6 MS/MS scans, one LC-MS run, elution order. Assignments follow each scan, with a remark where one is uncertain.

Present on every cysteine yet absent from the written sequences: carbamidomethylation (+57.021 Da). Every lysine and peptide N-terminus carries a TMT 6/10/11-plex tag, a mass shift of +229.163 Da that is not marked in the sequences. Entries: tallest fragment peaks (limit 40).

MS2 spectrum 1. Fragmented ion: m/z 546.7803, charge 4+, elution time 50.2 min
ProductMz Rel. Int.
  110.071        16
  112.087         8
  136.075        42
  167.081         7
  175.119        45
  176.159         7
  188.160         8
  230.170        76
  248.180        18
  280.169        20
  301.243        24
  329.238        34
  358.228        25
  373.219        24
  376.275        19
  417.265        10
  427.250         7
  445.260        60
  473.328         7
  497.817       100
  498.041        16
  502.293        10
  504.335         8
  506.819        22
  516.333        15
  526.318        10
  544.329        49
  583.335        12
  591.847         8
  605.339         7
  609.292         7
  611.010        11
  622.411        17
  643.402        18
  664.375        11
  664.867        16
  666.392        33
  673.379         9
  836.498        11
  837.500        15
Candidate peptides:
#1 QSVVY(ph)GGKST(ph)IRDR	doubtful, 30%
#2 QSVVYGGKS(ph)T(ph)IRDR	doubtful, 30%
#3 QSVVY(ph)GGKS(ph)TIRDR	doubtful, 25%
These differ only in where the modification sits.
What each peak is under the best match: immonium R-NH3 (112.087), immonium Y (136.075), y1 (175.119), cleaved tag (230.170), y4^2+ (280.169), b1 (358.228), a2 (417.265), b2-H2O (427.250), b2 (445.260), a3 (516.333), b3-H2O (526.318), b3 (544.329), b4 (643.402)

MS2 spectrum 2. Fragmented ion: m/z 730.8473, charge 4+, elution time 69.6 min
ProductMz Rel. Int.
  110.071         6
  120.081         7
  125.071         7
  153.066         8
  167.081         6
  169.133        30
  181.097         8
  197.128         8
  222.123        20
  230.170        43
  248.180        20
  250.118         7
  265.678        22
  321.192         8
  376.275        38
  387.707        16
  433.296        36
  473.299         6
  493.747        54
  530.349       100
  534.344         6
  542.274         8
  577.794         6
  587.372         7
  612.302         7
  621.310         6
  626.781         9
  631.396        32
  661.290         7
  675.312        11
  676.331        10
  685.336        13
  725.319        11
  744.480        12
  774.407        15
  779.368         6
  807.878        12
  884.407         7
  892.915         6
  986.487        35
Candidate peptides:
#1 SRWDET(ph)PASQMGGST(ph)PVLTPGK	fairly confident, 85%
#2 SRWDET(ph)PASQMGGS(ph)TPVLTPGK	doubtful, 15%
These differ only in where the modification sits.
Elemental formula: C114[13C]8H198N30[15N]2O44P2S
What each peak is under the best match: int PV-CO (169.133), int PV (197.128), cleaved tag (230.170), y3^2+ (265.678), b3-H2O^2+ (321.192), y1 (376.275), b4^2+ (387.707), y2 (433.296), b2 (473.299), b6-H3PO4^2+ (493.747), y3 (530.349), b7-H3PO4^2+ (542.274), b8-H3PO4^2+ (577.794), b9-H3PO4^2+ (621.310), b8^2+ (626.781), y4 (631.396), b9-H2O^2+ (661.290), b10-H3PO4^2+ (685.336), b10-H2O^2+ (725.319), y5 (744.480), b4 (774.407), b12-H3PO4^2+ (779.368), b13-H3PO4^2+ (807.878), b6-H3PO4 (986.487)

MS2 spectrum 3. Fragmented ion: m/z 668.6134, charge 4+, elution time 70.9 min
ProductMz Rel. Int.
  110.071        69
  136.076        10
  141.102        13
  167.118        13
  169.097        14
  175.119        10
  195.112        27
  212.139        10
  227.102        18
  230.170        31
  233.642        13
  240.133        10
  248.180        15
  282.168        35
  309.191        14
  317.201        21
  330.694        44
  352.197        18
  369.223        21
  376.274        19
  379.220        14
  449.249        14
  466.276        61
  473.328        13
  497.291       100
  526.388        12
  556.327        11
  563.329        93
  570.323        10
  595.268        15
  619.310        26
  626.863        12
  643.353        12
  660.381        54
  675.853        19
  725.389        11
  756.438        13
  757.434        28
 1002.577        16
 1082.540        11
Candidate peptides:
#1 SPT(ph)PPPTLHLVPEPAAPPPPPPR	confident, 98%
Elemental formula: C119[13C]4H193N29[15N]O34P
What each peak is: immonium H (110.071), int PA-CO (141.102), int PP-CO (167.118), int PA (169.097), y1 (175.119), int PP (195.112), int PE (227.102), cleaved tag (230.170), y4^2+ (233.642), int PAA (240.133), y5^2+ (282.168), b1 (317.201), y6^2+ (330.694), y3-NH3 (352.197), y3 (369.223), y7^2+ (379.220), y4-NH3 (449.249), y4 (466.276), b3-H3PO4 (497.291), y5 (563.329), b9-H3PO4^2+ (570.323), b3 (595.268), b9^2+ (619.310), b10-H3PO4^2+ (626.863), y6-NH3 (643.353), y6 (660.381), b10^2+ (675.853), b11^2+ (725.389), y7 (757.434), b8-H3PO4 (1002.577), b8-H2O (1082.540)

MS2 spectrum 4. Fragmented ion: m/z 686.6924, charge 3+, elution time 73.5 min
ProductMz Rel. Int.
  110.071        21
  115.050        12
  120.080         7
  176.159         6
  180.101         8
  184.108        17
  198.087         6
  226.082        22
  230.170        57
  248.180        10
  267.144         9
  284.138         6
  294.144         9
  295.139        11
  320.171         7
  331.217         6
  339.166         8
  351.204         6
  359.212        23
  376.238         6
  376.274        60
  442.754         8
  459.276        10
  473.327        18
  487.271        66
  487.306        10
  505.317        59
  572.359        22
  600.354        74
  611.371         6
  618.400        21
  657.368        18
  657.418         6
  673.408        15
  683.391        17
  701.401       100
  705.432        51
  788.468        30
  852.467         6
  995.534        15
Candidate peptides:
#1 EQLTPS(ph)QIM(ox)SLEK	confident, 98%
Elemental formula: C80[13C]8H151N18[15N]2O31PS
What each peak is: cleaved tag (230.170), a1 (331.217), b1 (359.212), y1 (376.274), a2 (459.276), b2 (487.271), y2-H2O (487.306), y2 (505.317), a3 (572.359), b3 (600.354), y3 (618.400), a4 (673.408), b4-H2O (683.391), b4 (701.401), y4 (705.432), y5-CH4SO (788.468), y5 (852.467), b7-H3PO4 (995.534)

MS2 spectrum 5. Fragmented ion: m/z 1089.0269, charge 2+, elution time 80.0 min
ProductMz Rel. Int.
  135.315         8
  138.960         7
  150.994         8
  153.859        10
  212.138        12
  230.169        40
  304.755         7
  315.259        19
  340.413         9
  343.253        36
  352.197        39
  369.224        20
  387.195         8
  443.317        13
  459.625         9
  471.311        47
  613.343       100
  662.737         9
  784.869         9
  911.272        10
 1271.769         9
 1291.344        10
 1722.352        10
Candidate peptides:
#1 LQPSSS(ph)PENSLDPFPPR	doubtful, 30%
#2 LQPS(ph)SSPENSLDPFPPR	doubtful, 25%
#3 LQPSS(ph)SPENSLDPFPPR	doubtful, 20%
#4 LQPSSSPENS(ph)LDPFPPR	doubtful, 5%
These differ only in where the modification sits.
What each peak is under the best match: cleaved tag (230.169), a1 (315.259), b1 (343.253), y3-NH3 (352.197), y3 (369.224), a2 (443.317), b2 (471.311), y5 (613.343)

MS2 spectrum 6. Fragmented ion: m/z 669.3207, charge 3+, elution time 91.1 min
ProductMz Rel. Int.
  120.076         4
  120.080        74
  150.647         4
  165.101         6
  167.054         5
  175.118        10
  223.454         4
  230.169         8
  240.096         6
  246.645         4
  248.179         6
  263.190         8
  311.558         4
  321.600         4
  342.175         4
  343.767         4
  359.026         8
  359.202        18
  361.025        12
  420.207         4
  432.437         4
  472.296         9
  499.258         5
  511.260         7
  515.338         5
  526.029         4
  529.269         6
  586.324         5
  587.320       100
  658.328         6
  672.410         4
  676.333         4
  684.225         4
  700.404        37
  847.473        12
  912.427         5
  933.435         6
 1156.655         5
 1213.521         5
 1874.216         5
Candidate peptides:
#1 LEDIFQQEFST(ph)PSR	leaning, 70%
#2 LEDIFQQEFS(ph)TPSR	doubtful, 25%
These differ only in where the modification sits.
What each peak is under the best match: immonium F (120.080), y1 (175.118), cleaved tag (230.169), y3-NH3 (342.175), y3 (359.202), b2 (472.296), y5-H3PO4 (529.269), b3 (587.320), a4 (672.410), y6-H3PO4 (676.333), b4 (700.404), b5 (847.473), y8-H3PO4 (933.435)

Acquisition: Species sampled: Homo sapiens. Experimental condition: material: biliary tract cancer cells; strain: KKU-100; time: 30 min; extract: Fe(III)-IMAC phosphopeptide enrichment. Proteolysis was carried out with trypsin. Measured on Q Exactive.